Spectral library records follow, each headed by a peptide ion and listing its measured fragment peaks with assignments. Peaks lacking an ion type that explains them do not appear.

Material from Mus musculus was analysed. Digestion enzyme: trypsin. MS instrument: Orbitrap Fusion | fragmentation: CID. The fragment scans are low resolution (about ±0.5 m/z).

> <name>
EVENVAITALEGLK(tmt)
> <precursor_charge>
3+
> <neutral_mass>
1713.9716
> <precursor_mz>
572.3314
        M/Z  norm. int.  annotation
===================================
      376.4          93          y1
      464.3          11        b9++
      480.9          22        y7++
      489.5          22          y2
      512.0           9   b10-H2O++
      520.9          15       b10++
      528.4           8 y3-H2O or y8-H2O++
      546.5          70          y3
      553.5          16      b5-H2O
      585.4          24       b11++
      604.9          17   b12-H2O++
      613.9          57       b12++
      642.4           7          b6
      670.5         100       b13++
      675.6          19          y4
      737.6           6      b7-H2O
      755.6          28          b7
      927.6          14          b9
     1040.7           7         b10
     1226.8          24         b12
END
Confidence in the match: confident